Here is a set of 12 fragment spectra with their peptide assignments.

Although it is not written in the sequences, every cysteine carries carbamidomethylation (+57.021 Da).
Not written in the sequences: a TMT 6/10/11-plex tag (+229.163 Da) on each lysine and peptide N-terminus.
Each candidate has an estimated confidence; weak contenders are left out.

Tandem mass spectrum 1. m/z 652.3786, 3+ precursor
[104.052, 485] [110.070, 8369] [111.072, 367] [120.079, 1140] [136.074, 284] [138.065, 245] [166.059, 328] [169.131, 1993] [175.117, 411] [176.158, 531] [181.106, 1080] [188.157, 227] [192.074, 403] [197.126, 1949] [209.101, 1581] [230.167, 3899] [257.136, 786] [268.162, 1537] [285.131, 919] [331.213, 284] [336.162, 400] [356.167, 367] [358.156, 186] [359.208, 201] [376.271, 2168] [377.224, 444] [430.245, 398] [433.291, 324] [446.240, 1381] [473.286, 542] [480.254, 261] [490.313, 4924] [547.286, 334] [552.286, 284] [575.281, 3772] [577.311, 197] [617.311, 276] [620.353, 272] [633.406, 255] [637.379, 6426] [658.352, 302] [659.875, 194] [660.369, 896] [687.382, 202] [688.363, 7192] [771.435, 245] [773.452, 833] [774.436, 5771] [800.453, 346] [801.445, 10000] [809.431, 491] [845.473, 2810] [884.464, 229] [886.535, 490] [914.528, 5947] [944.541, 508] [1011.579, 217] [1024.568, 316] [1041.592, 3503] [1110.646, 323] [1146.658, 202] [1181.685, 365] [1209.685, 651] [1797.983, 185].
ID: TDEILIPVAHFNK (confidence 0.99)
Fragment matches:
801.445,b5
110.070,H immonium
688.363,b4
637.379,y3
914.528,b6
774.436,y4
490.313,y2
230.167,intact tag
575.281,b3
1041.592,y7
845.473,y5
376.271,y1
169.131,int(PV-CO)
197.126,int(PV)
209.101,int(AH)
268.162,int(PVA)
446.240,b2
120.079,F immonium
181.106,int(AH-CO)
285.131,int(HF)
660.369,a4
773.452,a5
257.136,int(HF-CO)
473.286,y2-NH3
944.541,y6
886.535,a6
111.072,H immonium 13C
356.167,int(AHF)
1181.685,b9
547.286,a3
1110.646,b8
1024.568,y7-NH3
552.286,int(PVAHF)
331.213,b1
620.353,y3-NH3
1011.579,b7
659.875,b10^2
358.156,int(DEI)

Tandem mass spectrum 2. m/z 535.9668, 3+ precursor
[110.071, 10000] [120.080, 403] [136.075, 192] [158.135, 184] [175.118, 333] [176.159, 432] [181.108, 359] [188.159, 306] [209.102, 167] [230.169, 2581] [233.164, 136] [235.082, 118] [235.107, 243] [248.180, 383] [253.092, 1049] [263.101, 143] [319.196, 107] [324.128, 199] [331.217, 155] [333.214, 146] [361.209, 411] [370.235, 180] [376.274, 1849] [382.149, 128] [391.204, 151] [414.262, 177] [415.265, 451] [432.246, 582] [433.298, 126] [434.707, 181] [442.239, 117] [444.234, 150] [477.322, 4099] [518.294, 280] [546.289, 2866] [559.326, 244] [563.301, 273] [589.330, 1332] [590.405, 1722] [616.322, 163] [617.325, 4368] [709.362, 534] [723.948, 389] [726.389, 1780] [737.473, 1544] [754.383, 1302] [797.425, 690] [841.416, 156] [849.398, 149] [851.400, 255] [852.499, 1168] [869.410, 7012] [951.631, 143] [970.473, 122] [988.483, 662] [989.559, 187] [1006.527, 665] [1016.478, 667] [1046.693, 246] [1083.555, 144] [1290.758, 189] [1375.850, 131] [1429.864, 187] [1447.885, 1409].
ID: MANAHDFITK (confidence 0.99)
Fragment matches:
110.071,H immonium
869.410,b6
617.325,b4
477.322,y2
546.289,b3
230.169,intact tag
376.274,y1
726.389,a5
590.405,y3
737.473,y4
589.330,a4
754.383,b5
852.499,y5
253.092,int(HD)
1016.478,b7
988.483,a7
432.246,b2
361.209,b1
120.080,F immonium
181.108,int(AH-CO)
518.294,a3
851.400,b6-H2O
235.107,int(DF-CO)
324.128,int(AHD)
989.559,y6
209.102,int(AH)
841.416,a6
333.214,a1
263.101,int(DF)

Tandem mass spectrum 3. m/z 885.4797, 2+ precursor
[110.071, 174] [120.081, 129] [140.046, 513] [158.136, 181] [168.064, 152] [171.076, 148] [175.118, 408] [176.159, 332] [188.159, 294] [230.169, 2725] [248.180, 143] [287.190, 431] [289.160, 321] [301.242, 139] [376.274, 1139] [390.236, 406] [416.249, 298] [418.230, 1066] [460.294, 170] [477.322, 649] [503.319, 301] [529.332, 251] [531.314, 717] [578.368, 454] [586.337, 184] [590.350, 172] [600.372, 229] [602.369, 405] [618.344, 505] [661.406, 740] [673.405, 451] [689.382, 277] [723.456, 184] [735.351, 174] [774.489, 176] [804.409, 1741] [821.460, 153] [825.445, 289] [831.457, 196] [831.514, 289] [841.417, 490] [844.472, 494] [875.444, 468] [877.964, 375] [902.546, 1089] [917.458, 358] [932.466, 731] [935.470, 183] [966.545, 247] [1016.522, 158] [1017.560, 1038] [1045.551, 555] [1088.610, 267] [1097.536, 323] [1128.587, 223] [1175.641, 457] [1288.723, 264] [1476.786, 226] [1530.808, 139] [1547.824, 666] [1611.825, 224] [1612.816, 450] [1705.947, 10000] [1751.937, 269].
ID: WLAMNHDAPEK (confidence 0.90)
Fragment matches:
230.169,intact tag
376.274,y1
673.405,y4
602.369,y3
1097.536,b7
416.249,b1
529.332,b2
600.372,b3
110.071,H immonium

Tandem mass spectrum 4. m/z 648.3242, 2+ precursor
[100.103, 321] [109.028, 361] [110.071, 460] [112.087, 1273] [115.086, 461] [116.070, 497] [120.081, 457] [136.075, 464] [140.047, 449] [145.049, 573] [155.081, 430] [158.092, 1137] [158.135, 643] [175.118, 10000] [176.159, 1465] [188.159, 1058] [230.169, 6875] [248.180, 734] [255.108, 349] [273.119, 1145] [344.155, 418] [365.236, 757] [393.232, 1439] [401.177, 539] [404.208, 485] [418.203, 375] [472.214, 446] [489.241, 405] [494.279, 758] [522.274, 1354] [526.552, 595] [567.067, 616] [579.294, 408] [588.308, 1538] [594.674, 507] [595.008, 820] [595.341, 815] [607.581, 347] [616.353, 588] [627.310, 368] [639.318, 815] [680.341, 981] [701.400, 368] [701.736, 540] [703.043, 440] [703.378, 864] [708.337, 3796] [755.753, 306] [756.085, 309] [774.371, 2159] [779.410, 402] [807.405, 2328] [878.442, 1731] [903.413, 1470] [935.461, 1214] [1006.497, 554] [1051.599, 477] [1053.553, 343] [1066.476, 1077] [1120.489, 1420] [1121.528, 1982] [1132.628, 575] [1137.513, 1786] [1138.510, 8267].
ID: YEGEVAGADR (confidence 0.99)
Fragment matches:
175.118,y1
230.169,intact tag
708.337,b4
807.405,b5
774.371,y8
1121.528,b9
878.442,b6
588.308,y6
903.413,y9
393.232,b1
522.274,b2
112.087,R-NH3 immonium
935.461,b7
273.119,y2-NH3
158.092,y1-NH3
680.341,a4
639.318,p-H2O^2
494.279,a2
365.236,a1
1006.497,b8
401.177,y4-NH3
136.075,Y immonium
472.214,y5-NH3
344.155,y3-NH3
579.294,b3
489.241,y5
779.410,a5
418.203,y4

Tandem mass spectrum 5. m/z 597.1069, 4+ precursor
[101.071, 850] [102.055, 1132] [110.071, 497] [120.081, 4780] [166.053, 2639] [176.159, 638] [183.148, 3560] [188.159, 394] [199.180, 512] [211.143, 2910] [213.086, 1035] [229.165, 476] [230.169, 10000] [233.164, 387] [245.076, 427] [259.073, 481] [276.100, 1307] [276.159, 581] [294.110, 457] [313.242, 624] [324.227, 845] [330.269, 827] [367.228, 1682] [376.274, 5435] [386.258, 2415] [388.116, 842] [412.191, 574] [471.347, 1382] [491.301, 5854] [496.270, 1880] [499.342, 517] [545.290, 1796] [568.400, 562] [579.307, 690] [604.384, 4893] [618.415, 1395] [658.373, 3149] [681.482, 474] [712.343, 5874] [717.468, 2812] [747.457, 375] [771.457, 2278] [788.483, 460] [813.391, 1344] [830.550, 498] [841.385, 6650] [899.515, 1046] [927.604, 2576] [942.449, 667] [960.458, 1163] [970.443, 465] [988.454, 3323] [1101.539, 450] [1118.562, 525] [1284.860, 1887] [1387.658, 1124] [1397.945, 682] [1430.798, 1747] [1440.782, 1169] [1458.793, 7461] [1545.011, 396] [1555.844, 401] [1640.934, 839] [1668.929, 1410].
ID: HETDEFLKPIIIDK (confidence 0.99)
Fragment matches:
230.169,intact tag
1458.793,b8
841.385,b5
712.343,b4
491.301,y2
376.274,y1
604.384,y3
120.081,F immonium
183.148,int(PI-CO)
988.454,b6
211.143,int(PI)
717.468,y4
927.604,y6
1284.860,y7
496.270,b2
1430.798,a8
367.228,b1
1668.929,b10
618.415,int(FLK)
471.347,int(LK)
813.391,a5
1440.782,b8-H2O
960.458,a6
102.055,E immonium
324.227,int(PII)
1640.934,a10
579.307,b3-H2O
1397.945,y8
412.191,b5-H2O^2
568.400,int(LKP)
830.550,y5
110.071,H immonium
681.482,int(LKPI)
970.443,b6-H2O
1101.539,b7
245.076,int(DE)
1555.844,b9
1545.011,y9
747.457,int(EFLK)

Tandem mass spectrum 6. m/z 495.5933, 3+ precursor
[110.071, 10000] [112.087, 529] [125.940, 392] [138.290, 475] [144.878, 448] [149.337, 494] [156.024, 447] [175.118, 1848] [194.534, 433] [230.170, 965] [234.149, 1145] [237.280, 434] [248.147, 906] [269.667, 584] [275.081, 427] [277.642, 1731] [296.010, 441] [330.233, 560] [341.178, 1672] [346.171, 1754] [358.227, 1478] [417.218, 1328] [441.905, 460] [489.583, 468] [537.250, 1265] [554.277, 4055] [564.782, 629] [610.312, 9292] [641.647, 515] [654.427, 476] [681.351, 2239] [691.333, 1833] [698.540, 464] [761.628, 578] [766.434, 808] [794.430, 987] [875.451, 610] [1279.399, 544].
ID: QHDAIHHNQR (confidence 0.99)
Fragment matches:
110.071,H immonium
610.312,b3
554.277,y4
681.351,b4
175.118,y1
691.333,y5
346.171,y5^2
277.642,y4^2
341.178,b4^2
358.227,b1
417.218,y3
537.250,y4-NH3
794.430,b5
230.170,intact tag
248.147,b2^2
766.434,a5
875.451,y7
330.233,a1
112.087,R-NH3 immonium
489.583,p-H2O^3

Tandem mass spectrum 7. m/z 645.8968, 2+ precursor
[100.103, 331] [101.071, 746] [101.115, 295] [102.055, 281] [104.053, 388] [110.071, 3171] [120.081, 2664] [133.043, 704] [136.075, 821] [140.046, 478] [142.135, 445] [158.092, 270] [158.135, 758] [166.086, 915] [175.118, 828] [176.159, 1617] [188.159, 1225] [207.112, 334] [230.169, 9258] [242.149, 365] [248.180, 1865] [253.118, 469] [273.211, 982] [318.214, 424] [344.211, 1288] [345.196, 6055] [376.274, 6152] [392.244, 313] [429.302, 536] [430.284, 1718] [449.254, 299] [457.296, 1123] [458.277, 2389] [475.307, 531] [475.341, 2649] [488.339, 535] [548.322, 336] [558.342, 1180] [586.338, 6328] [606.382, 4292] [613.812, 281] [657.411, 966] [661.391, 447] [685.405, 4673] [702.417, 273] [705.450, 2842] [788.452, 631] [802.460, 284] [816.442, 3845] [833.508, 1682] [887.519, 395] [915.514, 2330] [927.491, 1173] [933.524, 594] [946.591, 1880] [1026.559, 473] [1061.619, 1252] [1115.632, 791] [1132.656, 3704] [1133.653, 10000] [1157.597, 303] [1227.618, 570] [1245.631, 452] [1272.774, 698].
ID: DLQVMVK (confidence 0.99)
Fragment matches:
230.169,intact tag
586.338,b3
376.274,y1
345.196,b1
685.405,b4
606.382,y3
816.442,b5
705.450,y4
475.341,y2
458.277,b2
915.514,b6
946.591,y6
430.284,a2
833.508,y5
558.342,a3
657.411,a4
101.071,Q immonium
788.452,a5
887.519,a6
104.053,M immonium
242.149,int(LQ)

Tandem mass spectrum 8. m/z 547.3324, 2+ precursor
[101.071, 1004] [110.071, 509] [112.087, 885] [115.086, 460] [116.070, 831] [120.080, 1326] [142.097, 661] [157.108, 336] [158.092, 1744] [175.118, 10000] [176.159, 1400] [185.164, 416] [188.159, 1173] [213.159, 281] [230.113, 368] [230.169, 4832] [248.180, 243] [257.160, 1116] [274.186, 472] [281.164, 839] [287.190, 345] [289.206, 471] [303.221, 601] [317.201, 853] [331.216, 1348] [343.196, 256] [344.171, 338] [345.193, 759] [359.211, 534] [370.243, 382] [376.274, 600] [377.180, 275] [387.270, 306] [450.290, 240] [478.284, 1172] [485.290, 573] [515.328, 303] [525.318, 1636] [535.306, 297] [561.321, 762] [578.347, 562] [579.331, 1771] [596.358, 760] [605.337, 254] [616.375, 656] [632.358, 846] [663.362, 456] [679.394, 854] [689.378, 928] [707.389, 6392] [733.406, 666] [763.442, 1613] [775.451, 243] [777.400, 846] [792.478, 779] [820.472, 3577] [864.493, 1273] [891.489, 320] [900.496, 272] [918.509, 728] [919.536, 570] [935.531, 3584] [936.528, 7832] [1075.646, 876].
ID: TFTQLVR (confidence 0.99)
Fragment matches:
175.118,y1
707.389,b4
230.169,intact tag
820.472,b5
579.331,b3
158.092,y1-NH3
763.442,y6
331.216,b1
120.080,F immonium
478.284,b2
257.160,y2-NH3
101.071,Q immonium
689.378,b4-H2O
112.087,R-NH3 immonium
679.394,a4
792.478,a5
561.321,b3-H2O
616.375,y5
303.221,a1
919.536,b6
274.186,y2
185.164,int(LV-CO)
370.243,y3-NH3
230.113,int(TQ)
157.108,y1-H2O
387.270,y3
515.328,y4
213.159,int(LV)
377.180,int(FTQ)
343.196,int(TQL)
450.290,a2

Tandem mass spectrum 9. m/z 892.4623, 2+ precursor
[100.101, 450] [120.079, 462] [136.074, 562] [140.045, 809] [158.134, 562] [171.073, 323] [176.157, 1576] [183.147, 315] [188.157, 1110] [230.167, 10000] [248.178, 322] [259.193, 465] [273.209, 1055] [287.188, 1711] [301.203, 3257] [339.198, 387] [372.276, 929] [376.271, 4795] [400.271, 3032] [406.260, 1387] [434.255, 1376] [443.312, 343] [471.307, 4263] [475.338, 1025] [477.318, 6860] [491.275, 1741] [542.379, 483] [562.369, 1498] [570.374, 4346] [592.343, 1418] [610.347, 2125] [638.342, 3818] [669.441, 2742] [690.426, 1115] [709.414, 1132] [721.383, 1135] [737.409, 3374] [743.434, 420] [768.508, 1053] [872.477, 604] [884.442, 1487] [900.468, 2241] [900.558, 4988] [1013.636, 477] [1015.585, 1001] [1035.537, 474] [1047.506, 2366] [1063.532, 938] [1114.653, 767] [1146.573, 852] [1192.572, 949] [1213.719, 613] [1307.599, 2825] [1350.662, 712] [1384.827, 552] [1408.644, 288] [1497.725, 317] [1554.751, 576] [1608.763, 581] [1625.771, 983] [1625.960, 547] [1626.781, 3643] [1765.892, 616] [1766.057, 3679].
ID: GFGFVYYEDTK (confidence 0.99)
Fragment matches:
230.167,intact tag
477.318,y2
376.271,y1
638.342,b4
737.409,b5
1307.599,b9
1047.506,y6
900.468,b6
610.347,a4
491.275,b3
287.188,b1
884.442,y5
592.343,y3
406.260,a2
434.255,b2
721.383,y4
709.414,a5
1192.572,b8
1063.532,b7
1146.573,y7
1350.662,y9
872.477,a6
136.074,Y immonium
1035.537,a7
259.193,a1
120.079,F immonium
1497.725,y10
1408.644,b10

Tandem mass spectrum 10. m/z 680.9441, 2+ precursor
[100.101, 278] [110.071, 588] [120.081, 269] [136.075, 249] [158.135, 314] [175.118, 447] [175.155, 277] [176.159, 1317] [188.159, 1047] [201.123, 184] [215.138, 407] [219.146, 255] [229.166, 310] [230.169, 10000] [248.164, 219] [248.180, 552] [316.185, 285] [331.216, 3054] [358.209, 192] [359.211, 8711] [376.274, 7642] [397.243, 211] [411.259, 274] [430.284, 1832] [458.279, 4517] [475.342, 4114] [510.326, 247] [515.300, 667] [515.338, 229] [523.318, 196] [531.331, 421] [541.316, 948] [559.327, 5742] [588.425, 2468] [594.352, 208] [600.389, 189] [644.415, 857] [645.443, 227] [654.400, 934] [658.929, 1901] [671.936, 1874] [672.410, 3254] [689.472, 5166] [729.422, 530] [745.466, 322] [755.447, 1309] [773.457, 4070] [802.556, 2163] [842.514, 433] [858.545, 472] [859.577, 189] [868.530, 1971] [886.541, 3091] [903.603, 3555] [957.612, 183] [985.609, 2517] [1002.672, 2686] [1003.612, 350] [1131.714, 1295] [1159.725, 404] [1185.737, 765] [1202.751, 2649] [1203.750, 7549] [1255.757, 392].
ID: EVTITLVK (confidence 0.99)
Fragment matches:
230.169,intact tag
359.211,b1
376.274,y1
559.327,b3
689.472,y4
458.279,b2
475.342,y2
773.457,b5
903.603,y6
672.410,b4
886.541,b6
331.216,a1
1002.672,y7
985.609,b7
588.425,y3
802.556,y5
868.530,b6-H2O
671.936,p-H2O^2
430.284,a2
755.447,b5-H2O
541.316,b3-H2O
654.400,b4-H2O
644.415,a4
858.545,a6
531.331,a3
215.138,int(TI)
745.466,a5
316.185,int(TIT)
201.123,int(VT)
957.612,a7

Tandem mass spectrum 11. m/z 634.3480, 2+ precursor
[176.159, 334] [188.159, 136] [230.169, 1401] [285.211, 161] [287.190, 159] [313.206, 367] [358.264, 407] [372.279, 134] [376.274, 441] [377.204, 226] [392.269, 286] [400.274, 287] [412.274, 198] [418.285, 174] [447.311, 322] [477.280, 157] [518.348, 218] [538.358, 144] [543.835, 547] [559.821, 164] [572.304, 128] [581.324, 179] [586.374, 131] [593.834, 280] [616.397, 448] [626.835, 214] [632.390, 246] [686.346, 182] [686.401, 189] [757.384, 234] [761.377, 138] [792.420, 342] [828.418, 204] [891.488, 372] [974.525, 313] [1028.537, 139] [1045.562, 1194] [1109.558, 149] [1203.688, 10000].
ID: M[+15.9949]VCNAAK (confidence 0.90)
Fragment matches:
230.169,intact tag
376.274,y1
358.264,y1-H2O
891.488,y6
792.420,y5
447.311,y2
632.390,y4
757.384,b5-CH4SO
377.204,b1
518.348,y3
828.418,b6-CH4SO
412.274,b2-CH4SO
686.346,b4-CH4SO
572.304,b3-CH4SO

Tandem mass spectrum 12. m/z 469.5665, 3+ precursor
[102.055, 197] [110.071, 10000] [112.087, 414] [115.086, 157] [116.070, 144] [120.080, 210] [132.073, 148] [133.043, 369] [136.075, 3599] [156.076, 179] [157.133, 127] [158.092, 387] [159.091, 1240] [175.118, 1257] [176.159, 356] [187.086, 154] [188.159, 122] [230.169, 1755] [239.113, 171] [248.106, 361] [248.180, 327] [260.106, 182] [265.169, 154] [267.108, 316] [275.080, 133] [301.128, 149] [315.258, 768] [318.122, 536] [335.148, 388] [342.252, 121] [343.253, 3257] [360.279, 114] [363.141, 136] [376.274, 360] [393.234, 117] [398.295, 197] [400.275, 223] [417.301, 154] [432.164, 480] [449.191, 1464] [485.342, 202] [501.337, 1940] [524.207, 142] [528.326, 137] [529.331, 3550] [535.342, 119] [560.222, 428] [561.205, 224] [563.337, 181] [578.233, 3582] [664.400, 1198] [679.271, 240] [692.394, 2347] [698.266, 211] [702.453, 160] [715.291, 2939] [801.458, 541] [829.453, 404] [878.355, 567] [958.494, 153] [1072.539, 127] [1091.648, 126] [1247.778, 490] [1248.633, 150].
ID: LWYHENCR (confidence 0.99)
Fragment matches:
110.071,H immonium
136.075,Y immonium
578.233,y4
529.331,b2
343.253,b1
715.291,y5
692.394,b3
501.337,a2
230.169,intact tag
449.191,y3
175.118,y1
159.091,W immonium
664.400,a3
315.258,a1
878.355,y6
801.458,a4
318.122,y2-NH3
432.164,y3-NH3
560.222,y4-H2O
112.087,R-NH3 immonium
829.453,b4
335.148,y2
158.092,y1-NH3
133.043,C(cam) immonium
267.108,int(HE)
561.205,y4-NH3
698.266,y5-NH3
102.055,E immonium
239.113,int(HE-CO)
958.494,b5
301.128,int(YH)
524.207,y7-NH3^2
275.080,int(NC)
1072.539,b6

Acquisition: Sample organism: Nematostella vectensis. Protein digestion was performed with trypsin. The measurements were made on Q Exactive.